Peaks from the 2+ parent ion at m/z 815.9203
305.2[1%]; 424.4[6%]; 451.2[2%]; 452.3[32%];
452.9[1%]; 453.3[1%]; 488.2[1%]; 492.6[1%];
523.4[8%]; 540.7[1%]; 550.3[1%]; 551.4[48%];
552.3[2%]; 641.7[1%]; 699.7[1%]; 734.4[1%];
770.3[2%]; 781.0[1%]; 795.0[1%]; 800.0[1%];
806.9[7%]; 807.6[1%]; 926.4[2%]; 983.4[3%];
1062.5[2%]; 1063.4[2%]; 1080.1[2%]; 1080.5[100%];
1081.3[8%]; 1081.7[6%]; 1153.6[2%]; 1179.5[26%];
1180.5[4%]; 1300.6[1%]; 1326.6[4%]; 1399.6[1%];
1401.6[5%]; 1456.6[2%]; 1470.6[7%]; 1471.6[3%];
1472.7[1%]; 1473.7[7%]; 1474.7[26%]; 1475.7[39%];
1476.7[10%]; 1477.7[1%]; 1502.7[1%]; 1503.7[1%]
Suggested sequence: (+304.21)-FVPGGGC(+57.02)SSFVGR
Confidence: secure
Elemental formula: C66[13C]7H112N18[15N]2O20S; Mass error: +0.2 ppm; Intensity explained: 64%; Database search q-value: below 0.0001; Source protein: Putative sialidase (KY5_7050c, A0A291QKH3); Species: Streptomyces formicae; Neutral mass: 1629.826 Da
Peak assignments: 983.4 [y10] | 1080.5 [y11 +P] | 1179.5 [y12 +V] | 452.3 [b1 +(+304.21)-F] | 551.4 [b2 +V] | 1153.6 [b9] | 1300.6 [b10 +F] | 1456.6 [b12 +VG] | 424.4 [a1] | 523.4 [a2] | 806.9 [parent-18^2] | 552.3 [b2 iso1] | 1081.3 [y11 iso1] | 1180.5 [y12 iso1]

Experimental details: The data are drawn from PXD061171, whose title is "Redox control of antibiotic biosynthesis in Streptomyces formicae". Biological source: Streptomyces formicae. The sample: material: whole-cell biomass; medium: SFM agar; time: 5 days growth. The peptides come from proteins digested with trypsin. Recorded with CID fragmentation (instrument: Orbitrap Eclipse). Expect fragment mass errors of up to 0.5 m/z.